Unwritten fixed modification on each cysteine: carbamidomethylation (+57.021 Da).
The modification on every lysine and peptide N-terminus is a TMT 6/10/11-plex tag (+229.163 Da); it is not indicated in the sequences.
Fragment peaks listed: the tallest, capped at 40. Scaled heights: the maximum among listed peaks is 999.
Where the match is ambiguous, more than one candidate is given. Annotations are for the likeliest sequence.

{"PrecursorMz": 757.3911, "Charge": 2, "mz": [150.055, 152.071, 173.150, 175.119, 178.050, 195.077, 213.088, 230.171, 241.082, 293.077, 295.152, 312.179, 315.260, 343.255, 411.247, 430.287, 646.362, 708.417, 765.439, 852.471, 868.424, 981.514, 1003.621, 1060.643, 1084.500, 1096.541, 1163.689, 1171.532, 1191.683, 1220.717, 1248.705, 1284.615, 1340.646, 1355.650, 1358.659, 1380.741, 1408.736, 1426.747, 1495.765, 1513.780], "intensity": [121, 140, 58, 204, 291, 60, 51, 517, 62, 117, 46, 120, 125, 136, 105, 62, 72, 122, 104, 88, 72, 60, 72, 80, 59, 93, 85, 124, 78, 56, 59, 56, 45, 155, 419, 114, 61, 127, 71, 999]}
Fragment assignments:
868.424	y6
1084.500	y8 +SE
1171.532	y9 +S
343.255	b1 +L
430.287	b2 +S
646.362	b4 +SE
1003.621	b5 +K
1060.643	b6 +G
1191.683	b7 +M
1248.705	b8 +G
1408.736	b9 +C
315.260	a1
1163.689	a7
1220.717	a8
1380.741	a9
1513.780	p
230.171	tag ion
Likeliest peptide: LSSEKGMGCS
P(correct): 0.99
Other candidates: none
Modified residues: only the fixed ones
Calculated mass: 1512.7682 Da
Precursor error: -0.4 ppm
Explained intensity: 51%
Bond coverage: 8 of 9
Protein: Poly(rC)-binding protein 1 (PCBP1, Q15365)
Position in protein: 347-356
Taxon: Homo sapiens
Observed mass: 1512.768 Da

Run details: The sample is from Homo sapiens. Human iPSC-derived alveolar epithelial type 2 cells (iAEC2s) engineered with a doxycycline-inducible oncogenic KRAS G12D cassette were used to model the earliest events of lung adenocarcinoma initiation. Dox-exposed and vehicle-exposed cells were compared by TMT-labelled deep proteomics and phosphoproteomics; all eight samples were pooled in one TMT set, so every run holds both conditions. Sample details: strain: iPSC line with NKX2-1 GFP and SFTPC tdTomato reporters; material: iPSC-derived alveolar epithelial type 2 cells; genotype: doxycycline-inducible KRAS G12D in AAVS1; extract: whole proteome; tmt mix: doxycycline vs vehicle. Proteolysis was carried out with trypsin. Instrument for these spectra: Q Exactive HF-X. Processing: isotope clusters collapsed and converted to charge 1; other peaks left as measured.